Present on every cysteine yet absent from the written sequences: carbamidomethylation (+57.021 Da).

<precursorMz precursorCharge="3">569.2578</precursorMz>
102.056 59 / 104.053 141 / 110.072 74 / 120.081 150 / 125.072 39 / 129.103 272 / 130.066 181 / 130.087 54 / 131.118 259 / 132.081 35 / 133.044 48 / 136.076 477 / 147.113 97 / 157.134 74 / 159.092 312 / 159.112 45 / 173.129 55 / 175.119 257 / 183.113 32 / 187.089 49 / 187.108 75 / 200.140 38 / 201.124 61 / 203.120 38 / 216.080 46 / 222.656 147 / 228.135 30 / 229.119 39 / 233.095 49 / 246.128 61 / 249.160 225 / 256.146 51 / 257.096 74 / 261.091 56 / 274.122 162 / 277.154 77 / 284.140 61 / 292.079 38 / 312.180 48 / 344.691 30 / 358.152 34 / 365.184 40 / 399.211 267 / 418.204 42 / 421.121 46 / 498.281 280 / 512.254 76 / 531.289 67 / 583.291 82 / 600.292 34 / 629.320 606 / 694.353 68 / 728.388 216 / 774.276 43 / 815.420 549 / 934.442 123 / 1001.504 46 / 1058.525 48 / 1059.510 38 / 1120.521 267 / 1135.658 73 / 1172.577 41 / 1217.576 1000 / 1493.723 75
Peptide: LCMENGWSVMVSHR (confidence 99%)
Modifications: only the fixed ones
Calculated mass: 1704.7535 Da
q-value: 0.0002
Protein match: phosphopyruvate hydratase (Tb10.70.4740, Q38BV6)
Precursor neutral mass: 1704.752 Da
Peak identities: imm. E (102.056) | imm. M (104.053) | imm. H (110.072) | imm. C(cam) (133.044) | imm. W (159.092) | y1 (175.119) | a2 (246.128) | b2 (274.122) | y2 (312.180) | int. NGW (358.152) | y3 (399.211) | int. CME (421.121) | y4 (498.281) | y5 (629.320) | y6 (728.388) | y7 (815.420) | y8 (1001.504) | y9 (1058.525) | y10 (1172.577)

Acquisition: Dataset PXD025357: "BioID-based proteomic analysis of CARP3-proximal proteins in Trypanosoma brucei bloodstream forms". Source species: Trypanosoma brucei. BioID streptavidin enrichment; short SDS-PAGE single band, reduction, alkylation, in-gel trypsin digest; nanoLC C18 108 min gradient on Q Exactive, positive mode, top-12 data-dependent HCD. Sample conditions: material: cells; time: bloodstream form. The protease here was trypsin. Spectra were acquired on Q Exactive. The peak lists were processed by MaxQuant, which moves fragments of known charge to their 1+ m/z.